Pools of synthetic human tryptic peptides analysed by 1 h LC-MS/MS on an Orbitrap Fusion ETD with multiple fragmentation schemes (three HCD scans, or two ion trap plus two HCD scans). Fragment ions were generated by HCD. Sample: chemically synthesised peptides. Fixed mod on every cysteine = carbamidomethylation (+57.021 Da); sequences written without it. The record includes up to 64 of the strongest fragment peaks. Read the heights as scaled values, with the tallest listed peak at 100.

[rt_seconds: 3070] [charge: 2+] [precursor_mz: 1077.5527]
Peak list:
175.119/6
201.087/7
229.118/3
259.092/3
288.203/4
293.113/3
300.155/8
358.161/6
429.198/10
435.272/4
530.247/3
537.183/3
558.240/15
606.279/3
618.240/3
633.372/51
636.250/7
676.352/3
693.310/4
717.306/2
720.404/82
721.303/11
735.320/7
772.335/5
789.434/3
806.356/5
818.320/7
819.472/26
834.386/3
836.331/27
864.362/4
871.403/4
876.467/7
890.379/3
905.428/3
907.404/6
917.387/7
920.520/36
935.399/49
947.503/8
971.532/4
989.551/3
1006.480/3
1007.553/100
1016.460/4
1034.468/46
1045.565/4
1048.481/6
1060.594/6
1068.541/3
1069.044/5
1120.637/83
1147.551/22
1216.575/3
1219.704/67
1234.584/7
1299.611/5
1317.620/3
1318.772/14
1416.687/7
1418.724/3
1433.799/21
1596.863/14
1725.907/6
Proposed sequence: AEVEEYDVVISTVSPTFIR
Estimated confidence: 99%
Could also be: none
Modifications: none
Chemical formula: C97H152N22O33
Precursor error: +0.8 ppm
Matched intensity: 88%
Cleavages seen: 16 of 18
Marked peaks: 175.12 y1 | 201.09 b2 | 229.12 int(EV) | 259.09 int(EE) | 288.20 y2 | 300.16 b3 | 358.16 int(EVE) | 429.20 b4 | 435.27 y3 | 530.25 a5 | 537.18 int(EEYD) | 558.24 b5 | 633.37 y5 | 693.31 a6 | 720.40 y6 | 721.30 b6 | 818.32 b7-H2O | 819.47 y7 | 836.33 b7 | 907.40 a8 | 917.39 b8-H2O | 920.52 y8 | 935.40 b8 | 1006.48 a9 | 1007.55 y9 | 1016.46 b9-H2O | 1034.47 b9 | 1068.54 p-H2O++ | 1069.04 p-NH3++ | 1120.64 y10 | 1147.55 b10 | 1216.58 b11-H2O | 1219.70 y11 | 1234.58 b11 | 1317.62 b12-H2O | 1318.77 y12 | 1416.69 b13-H2O | 1433.80 y13 | 1596.86 y14 | 1725.91 y15
Looks chimeric with: YESIDEDELLASLSAEELK [z=2] - 293.11 b2 | 676.35 y6 | 789.43 y7 | 876.47 y8 | 947.50 y9 | 1060.59 y10